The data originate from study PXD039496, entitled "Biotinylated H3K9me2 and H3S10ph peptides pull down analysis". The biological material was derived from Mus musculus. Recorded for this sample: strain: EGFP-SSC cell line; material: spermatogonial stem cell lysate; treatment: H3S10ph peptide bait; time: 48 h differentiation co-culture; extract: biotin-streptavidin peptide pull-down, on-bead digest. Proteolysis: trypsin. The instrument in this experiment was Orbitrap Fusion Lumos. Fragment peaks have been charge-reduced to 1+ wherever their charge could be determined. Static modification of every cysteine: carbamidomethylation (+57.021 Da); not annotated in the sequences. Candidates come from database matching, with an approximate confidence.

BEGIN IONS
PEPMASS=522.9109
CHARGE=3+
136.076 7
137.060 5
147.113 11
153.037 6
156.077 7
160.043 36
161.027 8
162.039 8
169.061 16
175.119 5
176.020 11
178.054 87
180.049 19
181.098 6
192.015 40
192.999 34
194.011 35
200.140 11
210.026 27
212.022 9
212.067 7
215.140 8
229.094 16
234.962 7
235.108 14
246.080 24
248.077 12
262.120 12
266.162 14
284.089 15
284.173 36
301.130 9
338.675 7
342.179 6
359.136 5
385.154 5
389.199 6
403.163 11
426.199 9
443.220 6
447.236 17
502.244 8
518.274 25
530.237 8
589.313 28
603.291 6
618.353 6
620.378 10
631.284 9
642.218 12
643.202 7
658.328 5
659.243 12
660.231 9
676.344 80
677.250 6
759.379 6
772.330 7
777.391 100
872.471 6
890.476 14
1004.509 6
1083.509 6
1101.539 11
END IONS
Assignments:
imm. Y	136.076
y1	147.113
b2-H2O	169.061
int. LT	215.140
int. NN	229.094
int. AY	235.108
int. FN	262.120
y2-H2O	266.162
b3-H2O	284.089
y2	284.173
int. YH	301.130
y6++	338.675
int. NNL	342.179
y7++	389.199
y3	447.236
y4	518.274
y5	589.313
y6-H2O	658.328
b6-H2O	659.243
b6-NH3	660.231
y6	676.344
b6	677.250
y7-H2O	759.379
b7-H2O	772.330
y7	777.391
y8-H2O	872.471
y8	890.476
y10-NH3	1101.539
Match: EGDFNNLTSAAYHK
How sure: very high
Formula: C68H99N19O24; Monoisotopic mass: 1565.7110 Da; Precursor mass error: -0.1 ppm; Intensity explained: 49%; Backbone bonds with an ion: 8 of 13; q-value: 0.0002; Residues whose order the peaks leave open: E1-N6